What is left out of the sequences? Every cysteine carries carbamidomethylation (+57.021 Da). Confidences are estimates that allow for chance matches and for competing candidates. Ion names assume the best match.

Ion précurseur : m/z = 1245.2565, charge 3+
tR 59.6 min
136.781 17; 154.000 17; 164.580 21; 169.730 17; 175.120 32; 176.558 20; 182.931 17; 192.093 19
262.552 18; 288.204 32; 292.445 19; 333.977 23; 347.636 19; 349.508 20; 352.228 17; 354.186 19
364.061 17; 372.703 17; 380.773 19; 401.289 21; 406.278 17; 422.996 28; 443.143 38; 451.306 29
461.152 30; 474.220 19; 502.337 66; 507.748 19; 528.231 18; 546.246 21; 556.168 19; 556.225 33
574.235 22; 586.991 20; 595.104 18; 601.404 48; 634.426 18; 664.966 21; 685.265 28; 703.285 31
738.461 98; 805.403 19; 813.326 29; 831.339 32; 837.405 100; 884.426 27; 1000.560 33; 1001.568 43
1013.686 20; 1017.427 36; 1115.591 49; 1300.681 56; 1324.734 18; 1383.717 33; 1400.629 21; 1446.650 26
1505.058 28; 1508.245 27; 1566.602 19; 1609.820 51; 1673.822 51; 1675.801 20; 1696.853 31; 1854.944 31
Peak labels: y1 +R = 175.120; y2 +L = 288.204; y3 +L = 401.289; y4 +T = 502.337; y5 +V = 601.404; y6 +H = 738.461; y8 +FD = 1000.560; y9 +D = 1115.591; y11 +GQ = 1300.681; y14 +PEM[Oxidation] = 1673.822; y14²⁺ = 837.405; b4 = 461.152; b5 +L = 574.235; b6 +E = 703.285; b7 +Q = 831.339; b8 +W = 1017.427; y14-CH4SO²⁺ = 805.403; b4-H2O = 443.143; b5-H2O = 556.225; b6-H2O = 685.265; b7-H2O = 813.326; a5 = 546.246; internal SEKE = 474.220
Candidates: {"ETDDLEQWISEKELVASSPEM[Oxidation]GQDFDHVTLLR": "90%"}
Elemental formula: C161H249N41O59S
Theoretical neutral mass: 3732.7465 Da
Precursor error: +0.3 ppm
Intensity explained: 50%
Cleavages seen: 15 of 31
From protein: Spectrin beta chain, erythrocytic (SPTB, P11277)
Residues the ladder does not order: E1-D4, I9-S18, P19-M21, G22-Q23, F25-D26

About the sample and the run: The sample was obtained from Homo sapiens. Sample details: clinical group: histologically normal; time: fetal; material: heart; extract: basic reversed-phase peptide fractionation; method: basic reversed-phase fractionation, LTQ Orbitrap Elite; fraction: 01. Digestion protease: trypsin. Fragmentation = HCD.